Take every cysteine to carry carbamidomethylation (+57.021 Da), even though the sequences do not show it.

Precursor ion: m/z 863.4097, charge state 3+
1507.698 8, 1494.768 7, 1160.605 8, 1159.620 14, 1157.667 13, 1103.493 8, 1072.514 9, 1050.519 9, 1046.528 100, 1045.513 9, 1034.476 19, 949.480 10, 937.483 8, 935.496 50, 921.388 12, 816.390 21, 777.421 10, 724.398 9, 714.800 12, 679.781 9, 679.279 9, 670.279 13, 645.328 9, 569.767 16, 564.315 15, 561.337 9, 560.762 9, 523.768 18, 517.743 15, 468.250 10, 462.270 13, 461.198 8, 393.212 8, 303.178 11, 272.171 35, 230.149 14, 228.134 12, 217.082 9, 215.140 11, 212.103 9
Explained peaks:
ion	m/z
b2	217.082
y4	462.270
y8^2	468.250
y5	561.337
y6	724.398
y8	935.496
y9	1050.519
y14	1507.698
Best candidate: TDLNH(ox)ENLKGGDDLDPNYVLSSR
Confidence: very low
Lower-ranked matches: none

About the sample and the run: Organism of origin: Mus musculus. Cleaved with trypsin. The peptide ions were fragmented by HCD; the mass spectrometer was Q Exactive HF.